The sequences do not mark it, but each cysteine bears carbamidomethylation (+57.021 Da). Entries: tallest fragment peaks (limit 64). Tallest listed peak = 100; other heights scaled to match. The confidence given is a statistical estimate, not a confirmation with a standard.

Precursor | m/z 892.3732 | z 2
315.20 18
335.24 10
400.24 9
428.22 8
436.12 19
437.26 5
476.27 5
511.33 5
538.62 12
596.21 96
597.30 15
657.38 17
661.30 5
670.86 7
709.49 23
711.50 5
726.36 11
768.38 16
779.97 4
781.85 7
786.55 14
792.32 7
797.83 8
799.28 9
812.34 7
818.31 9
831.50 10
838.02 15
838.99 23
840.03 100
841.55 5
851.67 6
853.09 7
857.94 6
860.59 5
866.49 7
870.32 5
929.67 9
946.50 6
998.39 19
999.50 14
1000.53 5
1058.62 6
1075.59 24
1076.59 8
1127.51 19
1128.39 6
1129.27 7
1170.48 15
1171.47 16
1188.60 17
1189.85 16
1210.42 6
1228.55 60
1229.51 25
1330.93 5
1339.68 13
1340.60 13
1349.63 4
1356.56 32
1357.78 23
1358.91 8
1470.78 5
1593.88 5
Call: GEQIQTECEICTCR (0.99)
Elemental formula: C68H114N22O28S3
Matched intensity: 61%
Bonds covered: 11 of 13
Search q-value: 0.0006
Residues whose order the peaks leave open: G1-E2, C13-R14
Identified fragments: 335.24 [y2], 436.12 [y3], 596.21 [y4], 709.49 [y5], 998.39 [y7], 1127.51 [y8], 1228.55 [y9], 1356.56 [y10], 799.28 [y12++], 315.20 [b3], 428.22 [b4], 657.38 [b6], 786.55 [b7], 946.50 [b8], 1075.59 [b9], 1188.60 [b10], 1210.42 [y9-H2O], 1339.68 [y10-NH3], 726.36 [y11-H2O++], 768.38 [b7-H2O], 1058.62 [b9-NH3], 1170.48 [b10-H2O], 1171.47 [b10-NH3], 400.24 [a4], 437.26 [y3 isotope], 597.30 [y4 isotope], 999.50 [y7 isotope], 1076.59 [b9 isotope], 1128.39 [y8 isotope], 1229.51 [y9 isotope], 1340.60 [y10-NH3 isotope]

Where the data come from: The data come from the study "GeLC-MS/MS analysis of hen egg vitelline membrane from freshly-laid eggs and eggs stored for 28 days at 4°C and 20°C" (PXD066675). The sample derives from Gallus gallus. Experimental condition: strain: Lohmann Tradition laying hens; material: egg vitelline membrane; time: 28 days storage; treatment: storage at 4 °C. The digestion used trypsin. The instrument was LTQ Orbitrap Velos. Fragment masses are of low resolution, good to about 0.5 m/z.